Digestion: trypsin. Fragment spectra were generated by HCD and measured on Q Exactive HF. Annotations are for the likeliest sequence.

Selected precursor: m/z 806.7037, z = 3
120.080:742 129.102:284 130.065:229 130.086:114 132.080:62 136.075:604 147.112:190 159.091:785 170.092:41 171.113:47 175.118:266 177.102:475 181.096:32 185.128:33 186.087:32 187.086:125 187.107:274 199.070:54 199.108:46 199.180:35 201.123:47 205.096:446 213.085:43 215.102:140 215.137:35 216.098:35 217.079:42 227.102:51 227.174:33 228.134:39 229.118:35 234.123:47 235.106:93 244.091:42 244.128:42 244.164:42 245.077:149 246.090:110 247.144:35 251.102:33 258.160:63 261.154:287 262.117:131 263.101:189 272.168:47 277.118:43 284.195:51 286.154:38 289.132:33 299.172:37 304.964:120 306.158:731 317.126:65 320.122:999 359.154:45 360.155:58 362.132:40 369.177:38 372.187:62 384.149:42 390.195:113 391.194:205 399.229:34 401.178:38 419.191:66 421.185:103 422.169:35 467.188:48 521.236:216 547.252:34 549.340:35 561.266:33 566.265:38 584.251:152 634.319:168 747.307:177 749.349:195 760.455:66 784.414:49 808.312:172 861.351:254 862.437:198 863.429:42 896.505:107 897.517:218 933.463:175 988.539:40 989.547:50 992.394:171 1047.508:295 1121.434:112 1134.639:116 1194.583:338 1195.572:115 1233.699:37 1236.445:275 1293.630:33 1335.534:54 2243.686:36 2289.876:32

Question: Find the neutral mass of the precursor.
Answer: Neutral mass: 2417.089 Da; formula: (m/z − 1.00728) × 3.

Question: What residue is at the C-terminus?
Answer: Arginine, i.e. R.

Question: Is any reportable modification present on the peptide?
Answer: The answer is no.

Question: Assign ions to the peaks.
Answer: {"136.075": "Y immonium", "159.091": "W immonium", "171.113": "b2", "175.118": "y1", "284.195": "b3", "289.132": "y2-NH3", "306.158": "y2", "401.178": "int(WVD)", "421.185": "y3", "422.169": "y6-H2O++", "584.251": "y4", "747.307": "y5", "861.351": "y6", "992.394": "y7", "1121.434": "y8", "1236.445": "y9", "1335.534": "y10"}

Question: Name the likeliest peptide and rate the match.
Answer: IGILDQSAVWVDEMNYYDMR [99%]

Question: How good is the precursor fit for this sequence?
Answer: The m/z calculates to 806.7083, so the error is -5.7 ppm.

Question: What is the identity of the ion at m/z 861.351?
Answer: m/z 861.351, ion y6, the last 6 residues (NYYDMR), charge 1+.

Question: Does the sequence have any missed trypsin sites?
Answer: No, none.

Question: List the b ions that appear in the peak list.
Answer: b2 and b3.